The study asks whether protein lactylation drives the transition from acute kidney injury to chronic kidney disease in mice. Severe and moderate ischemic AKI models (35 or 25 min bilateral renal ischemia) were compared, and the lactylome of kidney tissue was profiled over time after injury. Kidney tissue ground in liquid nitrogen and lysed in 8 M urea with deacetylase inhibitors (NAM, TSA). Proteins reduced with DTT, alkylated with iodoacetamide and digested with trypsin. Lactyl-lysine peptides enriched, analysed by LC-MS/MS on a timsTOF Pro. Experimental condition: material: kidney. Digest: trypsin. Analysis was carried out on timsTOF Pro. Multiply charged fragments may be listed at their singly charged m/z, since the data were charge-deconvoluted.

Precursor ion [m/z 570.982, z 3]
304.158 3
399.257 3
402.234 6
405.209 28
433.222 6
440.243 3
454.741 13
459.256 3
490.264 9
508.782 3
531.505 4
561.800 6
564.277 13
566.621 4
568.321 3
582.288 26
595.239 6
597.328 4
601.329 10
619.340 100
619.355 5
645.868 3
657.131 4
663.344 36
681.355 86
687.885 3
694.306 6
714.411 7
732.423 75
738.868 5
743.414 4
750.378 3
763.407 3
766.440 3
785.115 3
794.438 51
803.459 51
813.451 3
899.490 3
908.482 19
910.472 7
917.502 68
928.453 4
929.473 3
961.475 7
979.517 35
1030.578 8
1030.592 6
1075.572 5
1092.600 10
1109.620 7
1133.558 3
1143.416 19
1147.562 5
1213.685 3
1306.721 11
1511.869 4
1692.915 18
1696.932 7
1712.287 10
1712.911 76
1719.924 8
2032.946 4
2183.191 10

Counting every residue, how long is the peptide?
14 residues.

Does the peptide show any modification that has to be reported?
Yes - hydroxyisobutyrylation on K11.

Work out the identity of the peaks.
{"y4": 619.340, "b6": 681.355, "y5": 732.423, "y7": 917.502, "y6": 803.459, "b7": 794.438, "b6-H2O": 663.344, "b9": 979.517, "y3": 405.209, "b5": 582.288, "b8": 908.482, "b5-H2O": 564.277, "b8(2+)": 454.741, "b11": 1306.721, "b10": 1092.600, "y4-H2O": 601.329, "b9(2+)": 490.264, "y5-H2O": 714.411, "y8": 1030.592, "y6(2+)": 402.234, "b10-NH3": 1075.572, "y7(2+)": 459.256, "y10-NH3": 1213.685, "internal ALK(hib)": 399.257, "y2": 304.158, "y7-H2O": 899.490, "a7": 766.440}

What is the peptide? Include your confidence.
THIETVINALK(hib)TER
Probability: 90%
Lower-ranked matches: none found

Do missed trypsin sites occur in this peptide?
None were missed.

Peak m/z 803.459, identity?
The signal at m/z 803.459 is annotated y6: the last 6 residues (ALKTER), charge 1+.

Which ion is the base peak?
For m/z 619.340, the assignment is y4: the last 4 residues (KTER), charge 1+.